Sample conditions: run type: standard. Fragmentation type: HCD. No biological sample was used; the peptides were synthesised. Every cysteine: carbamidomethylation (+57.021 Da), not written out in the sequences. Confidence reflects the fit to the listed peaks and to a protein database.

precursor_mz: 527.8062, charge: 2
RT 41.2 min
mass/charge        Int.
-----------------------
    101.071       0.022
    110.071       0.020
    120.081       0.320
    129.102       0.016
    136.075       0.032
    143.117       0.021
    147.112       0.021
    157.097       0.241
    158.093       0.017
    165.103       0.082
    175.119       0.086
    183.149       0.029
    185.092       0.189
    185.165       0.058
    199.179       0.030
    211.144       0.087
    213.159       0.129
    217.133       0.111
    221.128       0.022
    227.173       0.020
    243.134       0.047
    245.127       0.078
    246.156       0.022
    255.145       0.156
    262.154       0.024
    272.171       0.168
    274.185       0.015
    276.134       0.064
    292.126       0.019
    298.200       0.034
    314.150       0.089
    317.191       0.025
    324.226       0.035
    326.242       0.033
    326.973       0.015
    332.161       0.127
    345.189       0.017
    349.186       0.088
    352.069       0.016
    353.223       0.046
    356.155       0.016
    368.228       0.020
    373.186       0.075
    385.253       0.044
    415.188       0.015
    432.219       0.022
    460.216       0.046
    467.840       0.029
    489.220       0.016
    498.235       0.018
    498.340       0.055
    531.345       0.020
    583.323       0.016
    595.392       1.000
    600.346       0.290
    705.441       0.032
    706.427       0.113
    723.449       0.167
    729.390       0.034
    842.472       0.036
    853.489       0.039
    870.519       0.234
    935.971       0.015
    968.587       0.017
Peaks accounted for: y1 175.119, y2 272.171, y3 385.253, y4 498.340, y5 595.392, y5^2 298.200, y6 723.449, y7 870.519, b2 185.092, b3 332.161, b4 460.216, y1-NH3 158.093, y2-NH3 255.145, y3-NH3 368.228, y6-NH3 706.427, y7-NH3 853.489, b3-H2O 314.150, a2 157.097, int. PL-CO 183.149, int. LI-CO 199.179, int. PL 211.144, int. PF-CO 217.133, int. LI 227.173, int. PF 245.127, int. FQ 276.134, int. PLI 324.226, int. PFQ 373.186, int. PFQPL 583.323, Q immonium 101.071, F immonium 120.081
Candidate: SPFQPLIPR (confidence 99%)
Mods: none; Chemical formula: C50H79N13O12; Precursor mass error: +0.7 ppm; Matched intensity: 74%